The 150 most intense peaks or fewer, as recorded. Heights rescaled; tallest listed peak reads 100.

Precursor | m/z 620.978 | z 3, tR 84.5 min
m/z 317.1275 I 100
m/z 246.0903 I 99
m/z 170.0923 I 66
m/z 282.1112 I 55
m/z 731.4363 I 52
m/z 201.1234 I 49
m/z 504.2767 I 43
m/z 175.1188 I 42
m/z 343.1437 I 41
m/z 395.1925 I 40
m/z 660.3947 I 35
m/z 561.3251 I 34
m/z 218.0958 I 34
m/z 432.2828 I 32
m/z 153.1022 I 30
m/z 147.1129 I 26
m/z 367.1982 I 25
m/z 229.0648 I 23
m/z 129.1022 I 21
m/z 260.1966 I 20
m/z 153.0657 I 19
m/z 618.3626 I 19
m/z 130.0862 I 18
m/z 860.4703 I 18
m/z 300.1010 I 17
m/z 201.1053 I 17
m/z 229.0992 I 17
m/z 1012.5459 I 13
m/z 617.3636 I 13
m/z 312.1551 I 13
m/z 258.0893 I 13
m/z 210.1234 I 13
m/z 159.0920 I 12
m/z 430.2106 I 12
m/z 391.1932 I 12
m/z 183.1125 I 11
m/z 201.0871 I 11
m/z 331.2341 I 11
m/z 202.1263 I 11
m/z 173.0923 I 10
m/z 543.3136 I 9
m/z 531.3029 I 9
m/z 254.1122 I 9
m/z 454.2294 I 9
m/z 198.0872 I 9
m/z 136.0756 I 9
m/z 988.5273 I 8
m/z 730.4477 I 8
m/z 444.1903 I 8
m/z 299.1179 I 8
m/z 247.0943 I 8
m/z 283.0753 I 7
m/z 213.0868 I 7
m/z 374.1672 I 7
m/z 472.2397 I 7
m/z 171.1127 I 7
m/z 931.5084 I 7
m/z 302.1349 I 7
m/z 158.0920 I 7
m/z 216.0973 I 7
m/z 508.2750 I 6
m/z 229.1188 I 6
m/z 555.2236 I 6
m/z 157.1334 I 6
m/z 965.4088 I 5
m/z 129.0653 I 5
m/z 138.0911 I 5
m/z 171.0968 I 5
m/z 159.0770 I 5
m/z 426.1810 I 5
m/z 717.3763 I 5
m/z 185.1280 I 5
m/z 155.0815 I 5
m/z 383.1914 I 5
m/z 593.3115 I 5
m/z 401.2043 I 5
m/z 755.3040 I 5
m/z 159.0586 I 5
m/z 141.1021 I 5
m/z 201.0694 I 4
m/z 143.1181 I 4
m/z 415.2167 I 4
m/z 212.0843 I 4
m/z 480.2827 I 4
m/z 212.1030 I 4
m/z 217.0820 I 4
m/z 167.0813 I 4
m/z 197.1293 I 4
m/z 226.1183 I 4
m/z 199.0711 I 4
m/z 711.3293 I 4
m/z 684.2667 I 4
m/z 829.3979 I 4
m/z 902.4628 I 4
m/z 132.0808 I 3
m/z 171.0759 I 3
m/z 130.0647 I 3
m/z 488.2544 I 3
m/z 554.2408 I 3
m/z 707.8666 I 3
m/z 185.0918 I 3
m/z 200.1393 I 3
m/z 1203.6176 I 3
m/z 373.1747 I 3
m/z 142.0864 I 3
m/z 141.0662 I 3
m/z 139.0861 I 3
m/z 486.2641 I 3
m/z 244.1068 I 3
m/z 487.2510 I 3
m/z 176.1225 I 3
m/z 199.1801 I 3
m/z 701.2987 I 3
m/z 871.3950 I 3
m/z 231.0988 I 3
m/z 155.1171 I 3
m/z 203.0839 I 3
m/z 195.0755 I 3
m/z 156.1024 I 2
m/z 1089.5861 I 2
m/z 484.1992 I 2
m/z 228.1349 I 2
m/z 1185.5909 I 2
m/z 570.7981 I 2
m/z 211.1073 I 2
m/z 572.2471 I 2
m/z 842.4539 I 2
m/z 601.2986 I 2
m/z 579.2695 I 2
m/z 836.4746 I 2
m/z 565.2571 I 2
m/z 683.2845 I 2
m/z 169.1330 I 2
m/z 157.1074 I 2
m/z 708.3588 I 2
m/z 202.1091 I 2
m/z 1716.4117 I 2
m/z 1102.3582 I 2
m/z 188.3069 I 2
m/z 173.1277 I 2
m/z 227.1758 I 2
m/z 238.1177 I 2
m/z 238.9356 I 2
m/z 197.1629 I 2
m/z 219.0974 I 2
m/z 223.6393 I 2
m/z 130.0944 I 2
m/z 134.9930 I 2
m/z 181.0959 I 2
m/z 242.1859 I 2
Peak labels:
147.11  y1
260.20  y2
331.23  y3
432.28  y4
561.33  y5
660.39  y6
731.44  y7
860.47  y8
931.51  y9
988.53  y10
1089.59  y11
1203.62  y12
246.09  b2
317.13  b3
430.21  b4
129.10  y1-H2O
130.09  y1-NH3
242.19  y2-H2O
543.31  y5-H2O
842.45  y8-H2O
593.31  y12-H2O^2
229.06  b2-NH3
299.12  b3-H2O
300.10  b3-NH3
218.10  a2
302.13  internal ETA
343.14  internal PMN
401.20  internal AVET
415.22  internal ETAI
444.19  internal PMNT
572.25  internal PMNTGA
219.10  a2 isotope
247.09  b2 isotope
Proposed sequence: NMALPMNTGAEAVETAIK
Reliability: likely, 80%
Alternative assignments: NMALPMNTGAEAVETALK [unlikely, 15%]
These differ only by I and L, which have the same mass.

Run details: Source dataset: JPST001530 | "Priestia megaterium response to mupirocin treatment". Biological source: Priestia megaterium NBRC 15308 = ATCC 14581. Recorded for this sample: strain: NBRC 15308 (ATCC 14581). Enzymatic digestion was performed using trypsin. Instrument: Q Exactive.